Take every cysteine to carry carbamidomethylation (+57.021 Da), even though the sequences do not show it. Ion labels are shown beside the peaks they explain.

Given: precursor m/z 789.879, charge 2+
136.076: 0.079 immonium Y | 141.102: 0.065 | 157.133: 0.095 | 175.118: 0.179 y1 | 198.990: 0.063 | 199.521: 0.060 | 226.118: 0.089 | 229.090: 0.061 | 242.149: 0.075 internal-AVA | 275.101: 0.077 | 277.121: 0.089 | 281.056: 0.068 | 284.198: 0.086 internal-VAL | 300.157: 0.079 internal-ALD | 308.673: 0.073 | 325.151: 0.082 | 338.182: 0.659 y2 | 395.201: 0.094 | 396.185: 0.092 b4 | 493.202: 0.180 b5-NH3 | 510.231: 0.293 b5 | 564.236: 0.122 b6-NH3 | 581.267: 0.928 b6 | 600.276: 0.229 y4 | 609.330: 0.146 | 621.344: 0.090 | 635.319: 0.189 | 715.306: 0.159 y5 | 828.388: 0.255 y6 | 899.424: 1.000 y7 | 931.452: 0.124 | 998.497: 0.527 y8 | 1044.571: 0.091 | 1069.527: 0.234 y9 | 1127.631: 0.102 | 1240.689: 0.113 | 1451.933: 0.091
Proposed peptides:
#1 (-17.03)-QGLNNAVALDFDYR [0.99]
Calculated mass: 1577.7474 Da
Share of listed intensity explained: 74%
Bonds covered: 9 of 13
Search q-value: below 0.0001
Observed mass: 1577.743 Da

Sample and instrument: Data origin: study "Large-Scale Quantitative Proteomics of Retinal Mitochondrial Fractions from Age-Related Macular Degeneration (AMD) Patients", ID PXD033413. Origin (species): Homo sapiens. Conditions of this sample: material: retinal pigment epithelium, organelle-enriched fraction; clinical group: early AMD (Minnesota Grading System stage 2). The protein sample was treated with trypsin for digestion. The instrument was Orbitrap Fusion Lumos.